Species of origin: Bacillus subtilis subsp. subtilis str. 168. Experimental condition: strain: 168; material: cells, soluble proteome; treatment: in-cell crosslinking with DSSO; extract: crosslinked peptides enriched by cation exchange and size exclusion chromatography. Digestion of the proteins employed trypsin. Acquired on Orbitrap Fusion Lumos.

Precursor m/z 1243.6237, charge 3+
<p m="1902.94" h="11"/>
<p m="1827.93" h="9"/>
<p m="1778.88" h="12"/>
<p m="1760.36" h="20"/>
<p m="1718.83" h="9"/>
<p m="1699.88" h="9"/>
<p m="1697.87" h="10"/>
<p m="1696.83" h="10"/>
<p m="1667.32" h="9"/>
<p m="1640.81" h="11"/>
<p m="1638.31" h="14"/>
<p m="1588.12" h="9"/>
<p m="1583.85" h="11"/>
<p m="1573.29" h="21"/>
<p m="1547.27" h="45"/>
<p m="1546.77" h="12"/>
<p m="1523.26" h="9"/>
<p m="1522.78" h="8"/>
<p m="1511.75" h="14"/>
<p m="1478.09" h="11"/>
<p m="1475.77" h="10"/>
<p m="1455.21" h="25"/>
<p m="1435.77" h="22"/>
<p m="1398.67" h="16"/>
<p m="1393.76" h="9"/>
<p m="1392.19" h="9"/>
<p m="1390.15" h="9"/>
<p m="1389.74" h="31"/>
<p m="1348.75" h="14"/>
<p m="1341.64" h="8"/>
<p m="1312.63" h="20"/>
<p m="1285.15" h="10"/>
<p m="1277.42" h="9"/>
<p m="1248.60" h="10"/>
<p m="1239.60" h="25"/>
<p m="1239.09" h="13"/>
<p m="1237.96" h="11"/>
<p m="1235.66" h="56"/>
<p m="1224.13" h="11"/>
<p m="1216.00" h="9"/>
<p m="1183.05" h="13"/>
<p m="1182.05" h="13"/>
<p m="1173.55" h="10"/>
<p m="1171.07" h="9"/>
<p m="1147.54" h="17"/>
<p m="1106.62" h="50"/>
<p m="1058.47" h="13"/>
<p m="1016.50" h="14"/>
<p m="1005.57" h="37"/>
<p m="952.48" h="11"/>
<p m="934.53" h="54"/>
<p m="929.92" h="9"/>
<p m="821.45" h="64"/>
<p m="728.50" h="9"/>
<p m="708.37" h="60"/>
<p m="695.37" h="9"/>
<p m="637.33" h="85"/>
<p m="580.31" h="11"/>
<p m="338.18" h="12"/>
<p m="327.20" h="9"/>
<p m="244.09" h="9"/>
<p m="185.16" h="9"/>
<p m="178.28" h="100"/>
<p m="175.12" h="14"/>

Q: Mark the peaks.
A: 175.12 -> y1 +R, 338.18 -> y2 +Y, 580.31 -> y4 +EL, 637.33 -> y5 +G, 708.37 -> y6 +A, 821.45 -> y7 +I, 934.53 -> y8 +I, 1005.57 -> y9 +A, 1106.62 -> y10 +T, 1235.66 -> y11 +E, 1348.75 -> y12 +I, 1435.77 -> y13 +S, 1697.87 -> y15 +DF, 327.20 -> b3 +IVN, 1058.47 -> b9, 1718.83 -> b14, 1902.94 -> b16 +LA, 1016.50 -> b17++ +E, 1147.54 -> b19++ +DF, 1546.77 -> b27++, 1182.05 -> b20-H2O++, 1239.09 -> b21-NH3++, 185.16 -> a2, 1237.96 -> p-NH3+++, 244.09 -> internal-NE, 1239.60 -> b21-NH3++ M+1

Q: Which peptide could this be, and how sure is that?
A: IVNEETNEELIRYDLAEDFSIETAIIAGELYR [99%]

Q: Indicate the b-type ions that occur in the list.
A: b3, b9, b14, b16, b17, b19 and b27.